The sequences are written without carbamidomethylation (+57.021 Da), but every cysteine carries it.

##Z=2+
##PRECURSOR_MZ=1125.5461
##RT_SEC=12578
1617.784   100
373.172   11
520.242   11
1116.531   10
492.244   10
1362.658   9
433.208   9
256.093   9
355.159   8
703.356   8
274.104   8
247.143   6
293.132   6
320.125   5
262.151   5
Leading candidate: GDTVFIPSAFVSYYGAALDEK [90%]
Mods: none; Precursor error: -5.1 ppm; Share of listed intensity explained: 88%; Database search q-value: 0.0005; Protein match: GS catalytic domain-containing protein (GLNN, B8CGK1)
Annotated peaks: 247.143 [int(VF)], 256.093 [b3-H2O], 274.104 [b3], 355.159 [b4-H2O], 373.172 [b4], 492.244 [a5], 520.242 [b5], 703.356 [y7], 1116.531 [y10], 1362.658 [y12], 1617.784 [y15]

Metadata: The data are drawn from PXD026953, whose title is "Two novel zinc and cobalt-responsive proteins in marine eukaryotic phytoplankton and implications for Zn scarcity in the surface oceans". The proteins underwent trypsin digestion. MS/MS acquired on Q Exactive.